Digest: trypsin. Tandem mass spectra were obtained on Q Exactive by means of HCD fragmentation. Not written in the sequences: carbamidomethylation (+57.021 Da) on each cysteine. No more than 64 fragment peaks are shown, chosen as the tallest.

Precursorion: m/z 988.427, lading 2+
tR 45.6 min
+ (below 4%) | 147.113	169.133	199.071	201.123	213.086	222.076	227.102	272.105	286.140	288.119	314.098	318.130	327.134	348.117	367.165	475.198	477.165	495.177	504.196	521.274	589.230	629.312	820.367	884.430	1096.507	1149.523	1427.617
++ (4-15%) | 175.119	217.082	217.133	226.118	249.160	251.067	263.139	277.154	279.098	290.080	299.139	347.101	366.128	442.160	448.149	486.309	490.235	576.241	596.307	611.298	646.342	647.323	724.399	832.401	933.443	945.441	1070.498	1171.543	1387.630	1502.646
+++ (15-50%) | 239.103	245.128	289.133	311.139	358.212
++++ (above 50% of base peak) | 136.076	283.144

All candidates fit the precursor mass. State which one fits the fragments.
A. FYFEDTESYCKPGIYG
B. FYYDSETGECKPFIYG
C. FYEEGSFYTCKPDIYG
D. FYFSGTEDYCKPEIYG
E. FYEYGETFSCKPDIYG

Selected: B, FYYDSETGECKPFIYG.

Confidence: high
Peak annotations: 136.076 = imm Y, 283.144 = a2, 311.139 = b2, 245.128 = internal-PF, 289.133 = internal-CK, 239.103 = y2, 358.212 = internal-PFI, 217.133 = internal-PF-CO, 442.160 = internal-YYD, 299.139 = internal-YY-CO, 279.098 = internal-YD, 596.307 = y5, 249.160 = internal-IY-CO, 486.309 = internal-KPFI, 347.101 = internal-GEC, 448.149 = internal-TGEC, 366.128 = internal-YDS, 1171.543 = y10, 1070.498 = y9, 217.082 = internal-SE, 277.154 = internal-IY, 290.080 = internal-EC, 1502.646 = y13, 724.399 = y6, 1387.630 = y12, 475.198 = internal-GECK, 589.230 = b4, 348.117 = internal-YDS-H2O, 884.430 = y7, 521.274 = internal-PFIY, 199.071 = internal-SE-H2O, 288.119 = internal-ETG, 327.134 = internal-YY, 318.130 = internal-SET